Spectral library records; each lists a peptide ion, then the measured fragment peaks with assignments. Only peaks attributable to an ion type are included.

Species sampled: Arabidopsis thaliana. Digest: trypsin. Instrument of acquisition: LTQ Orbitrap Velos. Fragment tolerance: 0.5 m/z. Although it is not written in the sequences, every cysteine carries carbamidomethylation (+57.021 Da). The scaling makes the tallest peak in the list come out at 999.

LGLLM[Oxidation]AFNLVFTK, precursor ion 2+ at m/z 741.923
-----
284.19 [103] "b3"
369.37 [129] "a4"
395.31 [431] "y3"
396.19 [71] "y3 13C"
397.35 [99] "b4"
494.35 [267] "y4"
495.27 [107] "y4 13C"
600.63 [363] "y10²⁺"
607.44 [201] "y5"
615.31 [143] "b6"
868.66 [695] "y7"
869.78 [246] "y7 13C"
939.65 [999] "y8"
940.63 [404] "y8 13C"
989.75 [110] "b9"
1086.62 [781] "y9"
1087.66 [348] "y9 13C"
-----
Estimated confidence: 99%